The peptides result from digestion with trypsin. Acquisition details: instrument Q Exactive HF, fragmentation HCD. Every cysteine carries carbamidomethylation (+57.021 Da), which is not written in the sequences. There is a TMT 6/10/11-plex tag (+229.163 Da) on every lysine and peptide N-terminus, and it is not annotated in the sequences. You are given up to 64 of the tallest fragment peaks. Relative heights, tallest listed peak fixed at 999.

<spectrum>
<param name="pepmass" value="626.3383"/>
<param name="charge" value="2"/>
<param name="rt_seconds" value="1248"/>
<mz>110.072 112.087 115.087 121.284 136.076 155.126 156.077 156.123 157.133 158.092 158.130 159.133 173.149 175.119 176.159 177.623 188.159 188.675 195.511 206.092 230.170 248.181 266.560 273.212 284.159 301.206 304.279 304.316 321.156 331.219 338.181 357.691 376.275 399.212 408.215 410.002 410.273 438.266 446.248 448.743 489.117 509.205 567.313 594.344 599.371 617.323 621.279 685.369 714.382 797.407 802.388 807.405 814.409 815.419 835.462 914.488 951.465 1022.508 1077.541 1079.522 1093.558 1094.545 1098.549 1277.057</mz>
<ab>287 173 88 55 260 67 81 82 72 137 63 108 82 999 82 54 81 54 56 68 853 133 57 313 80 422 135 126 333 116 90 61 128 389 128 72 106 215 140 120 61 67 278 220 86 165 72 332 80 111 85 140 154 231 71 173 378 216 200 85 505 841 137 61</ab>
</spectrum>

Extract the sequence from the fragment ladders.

With a charge of 2+, the precursor at m/z 626.3383 amounts to 1250.662 Da as a neutral molecule.

y series, read from the C-terminus, starting from water plus a proton (19.018):
y1 175.119: +156.101 = R
y2 338.181: +163.062 = Y
y? 685.369: +347.188 = a stretch of undetermined residues
y? 814.409: +129.040 = E
y? 951.465: +137.056 = H
Intact peptide (MH+) less the final y ion: 300.20 = A with the terminal +229.16

The b series goes from the N-terminus, and its starting value is a proton (1.007):
b1 301.206: +300.199 = A with the terminal +229.16
b2 438.266: +137.060 = H
b3 567.313: +129.047 = E
b4 714.382: +147.069 = F
b5 815.419: +101.037 = T
b6 914.488: +99.069 = V
b7 1077.541: +163.053 = Y
Step from the final b ion to the whole peptide (MH+ - H2O): 156.12 = R

Peptide match AHEFTVYR; calc. mass 1250.661 Da.

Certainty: 0.99
Peaks accounted for:
y1 175.119
whole tag 230.170
b1 301.206
b5-H2O(2+) 399.212
y7 951.465
y2-NH3 321.156
y5 685.369
a1 273.212
Imm-H 110.072
b3 567.313
Imm-Y 136.076
b5 815.419
b2 438.266
b7 1077.541
Imm-R-NH3 112.087
b6 914.488
precursor-H2O(2+) 617.323
y6 814.409
y1-NH3 158.092
b5(2+) 408.215
b6-H2O(2+) 448.743
b5-H2O 797.407
a2 410.273
y2 338.181
b4 714.382
b4(2+) 357.691